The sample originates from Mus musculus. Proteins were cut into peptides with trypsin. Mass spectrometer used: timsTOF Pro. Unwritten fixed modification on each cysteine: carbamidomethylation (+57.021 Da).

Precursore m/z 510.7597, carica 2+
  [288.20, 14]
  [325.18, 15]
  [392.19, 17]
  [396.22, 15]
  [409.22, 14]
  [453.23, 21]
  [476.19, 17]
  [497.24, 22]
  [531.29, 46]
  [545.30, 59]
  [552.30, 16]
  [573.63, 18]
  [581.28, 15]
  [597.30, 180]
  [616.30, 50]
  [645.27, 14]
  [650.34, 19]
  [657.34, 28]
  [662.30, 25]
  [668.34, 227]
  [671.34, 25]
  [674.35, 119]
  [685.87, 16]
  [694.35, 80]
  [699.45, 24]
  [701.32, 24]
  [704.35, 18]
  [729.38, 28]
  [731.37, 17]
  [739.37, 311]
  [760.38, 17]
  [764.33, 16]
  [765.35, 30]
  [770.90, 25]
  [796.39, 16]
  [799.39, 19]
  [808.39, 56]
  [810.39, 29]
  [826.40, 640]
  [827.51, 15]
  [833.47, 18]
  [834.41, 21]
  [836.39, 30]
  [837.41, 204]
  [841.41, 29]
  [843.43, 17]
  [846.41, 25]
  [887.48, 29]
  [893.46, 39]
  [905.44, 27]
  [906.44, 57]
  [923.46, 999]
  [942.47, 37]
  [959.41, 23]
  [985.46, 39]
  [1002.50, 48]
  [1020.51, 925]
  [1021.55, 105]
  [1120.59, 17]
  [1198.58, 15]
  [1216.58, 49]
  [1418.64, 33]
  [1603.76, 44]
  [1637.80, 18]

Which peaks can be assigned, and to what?
y3-NH3	392.19
y3	409.22
y9-H2O++	453.23
y5	597.30
y6	668.34
y7	739.37
y8-H2O	808.39
y8	826.40
b9	846.41
y9-H2O	905.44
y9-NH3	906.44
y9	923.46
p	1020.51

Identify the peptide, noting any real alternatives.
PPSAASTFSR
Certainty: 0.99
Competing matches: -

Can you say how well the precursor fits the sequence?
By calculation the m/z is 510.7591, which means an error of +1.2 ppm.